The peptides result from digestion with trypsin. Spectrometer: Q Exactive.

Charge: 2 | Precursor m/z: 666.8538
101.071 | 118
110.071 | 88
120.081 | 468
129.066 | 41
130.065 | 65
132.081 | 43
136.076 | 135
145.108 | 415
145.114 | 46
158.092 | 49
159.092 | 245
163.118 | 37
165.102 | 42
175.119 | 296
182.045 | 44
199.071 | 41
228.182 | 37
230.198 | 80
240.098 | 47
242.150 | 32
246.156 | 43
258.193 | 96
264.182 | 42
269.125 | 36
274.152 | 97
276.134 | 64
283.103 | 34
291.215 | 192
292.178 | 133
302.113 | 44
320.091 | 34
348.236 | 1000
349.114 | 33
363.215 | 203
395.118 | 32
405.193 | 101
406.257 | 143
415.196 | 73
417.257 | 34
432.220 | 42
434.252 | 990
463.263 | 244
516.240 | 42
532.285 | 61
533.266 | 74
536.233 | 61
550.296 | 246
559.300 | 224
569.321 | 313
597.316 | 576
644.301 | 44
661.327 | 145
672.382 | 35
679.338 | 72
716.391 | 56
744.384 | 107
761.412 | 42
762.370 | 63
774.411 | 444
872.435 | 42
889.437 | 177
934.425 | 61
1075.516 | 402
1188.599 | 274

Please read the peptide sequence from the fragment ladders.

The precursor sits at m/z 666.8538 with charge 2+, so the neutral mass is 1331.693 Da.

Series: y; read from: C-terminus; start: water plus a proton (19.018):
y1 175.119: +156.101 = R
y? 432.220: +257.101 = a gap (could be A + W, or C(+57.02) + P, or E + Q, in either order)
y? 533.266: +101.046 = T
y? 661.327: +128.061 = Q
y? 774.411: +113.084 = L/I
y? 889.437: +115.026 = D
y? 1075.516: +186.079 = W
What remains between the final y ion and the whole peptide (MH+)? 257.18 = L/I with the terminal +144.10

We read the b series from the N-terminus, starting from a proton (1.007):
b1 258.193: +257.186 = L/I with the terminal +144.10
b3 559.300: +301.107 = a gap (could be D + W, in either order)
b4 672.382: +113.082 = L/I

Sequence with mass gaps: [iTRAQ4plex]-LWDLQT[257.101]R. L = Leu or Ile.

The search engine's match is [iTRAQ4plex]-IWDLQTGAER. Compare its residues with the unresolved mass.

- GAE: calculated 257.101, observed 257.101
The peptide's calculated mass is 1331.696 Da.

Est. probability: 0.99
Assigned peaks: 774.411 -> y7, 145.108 -> tag ion, 1075.516 -> y9, 175.119 -> y1, 159.092 -> imm. W, 559.300 -> b3, 889.437 -> y8, 661.327 -> y6, 101.071 -> imm. Q, 258.193 -> b1, 230.198 -> a1, 533.266 -> y5, 415.196 -> y4-17, 158.092 -> y1-17, 644.301 -> y6-17, 432.220 -> y4, 516.240 -> y5-17, 672.382 -> b4